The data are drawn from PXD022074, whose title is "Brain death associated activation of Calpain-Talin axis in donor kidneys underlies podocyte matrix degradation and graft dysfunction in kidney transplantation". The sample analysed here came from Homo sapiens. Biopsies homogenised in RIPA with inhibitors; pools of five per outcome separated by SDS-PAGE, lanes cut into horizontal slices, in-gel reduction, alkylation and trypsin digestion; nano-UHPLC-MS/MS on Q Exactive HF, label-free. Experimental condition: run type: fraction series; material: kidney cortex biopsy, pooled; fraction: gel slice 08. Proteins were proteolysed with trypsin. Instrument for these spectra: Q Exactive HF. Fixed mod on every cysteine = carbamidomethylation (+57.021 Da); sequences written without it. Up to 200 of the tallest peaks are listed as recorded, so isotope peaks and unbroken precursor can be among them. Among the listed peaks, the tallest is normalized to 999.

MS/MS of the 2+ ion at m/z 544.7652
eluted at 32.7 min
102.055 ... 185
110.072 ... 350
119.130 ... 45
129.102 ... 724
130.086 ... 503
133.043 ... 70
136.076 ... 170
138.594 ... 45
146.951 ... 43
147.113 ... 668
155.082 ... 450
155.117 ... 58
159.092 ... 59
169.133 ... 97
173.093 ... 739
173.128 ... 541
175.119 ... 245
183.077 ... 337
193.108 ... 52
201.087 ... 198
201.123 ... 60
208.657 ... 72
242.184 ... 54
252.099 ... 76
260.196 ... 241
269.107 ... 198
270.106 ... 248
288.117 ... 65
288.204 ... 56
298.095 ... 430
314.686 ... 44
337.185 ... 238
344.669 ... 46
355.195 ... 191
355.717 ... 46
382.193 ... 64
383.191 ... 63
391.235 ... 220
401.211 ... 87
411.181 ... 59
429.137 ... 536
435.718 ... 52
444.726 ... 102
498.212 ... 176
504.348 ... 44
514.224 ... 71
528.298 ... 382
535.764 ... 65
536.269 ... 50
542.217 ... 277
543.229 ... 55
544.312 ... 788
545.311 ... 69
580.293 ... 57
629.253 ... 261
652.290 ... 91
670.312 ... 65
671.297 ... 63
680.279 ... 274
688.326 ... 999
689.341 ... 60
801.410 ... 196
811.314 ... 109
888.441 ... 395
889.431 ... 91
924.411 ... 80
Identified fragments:
y1: 147.113
y2: 260.196
y3: 391.235
y4: 528.298
y5: 688.326
y5²⁺: 344.669
y6: 801.410
y7: 888.441
y7²⁺: 444.726
b2: 201.087
b3: 288.117
y1-H2O: 129.102
y1-NH3: 130.086
y2-H2O: 242.184
y5-NH3: 671.297
y7-H2O²⁺: 435.718
b2-H2O: 183.077
b3-H2O: 270.106
b4-H2O: 383.191
b6-H2O: 680.279
b7-H2O: 811.314
b8-H2O: 924.411
a1: 102.055
a2: 173.093
p-H2O²⁺: 535.764
internal-SI-CO: 173.128
internal-SI: 201.123
internal-HM: 269.107
internal-CH: 298.095
internal-HML: 382.193
internal-ICH: 411.181
internal-CHM: 429.137
internal-SICH: 498.212
internal-ICHM: 542.217
imm H: 110.072
imm C(cam): 133.043
p-H2O²⁺ isotope: 536.269
Peptide: EASICHMLK (high)
Mods: only the fixed ones
Theoretical neutral mass: 1087.5154 Da
Matched intensity: 72%
Backbone bonds with an ion: 7 of 8
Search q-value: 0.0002
Protein: Peripheral plasma membrane protein CASK (CASK, O14936)
Residues: 62-70
Species: Homo sapiens
Precursor neutral mass: 1087.516 Da
Stretches of unproven order: E1-A2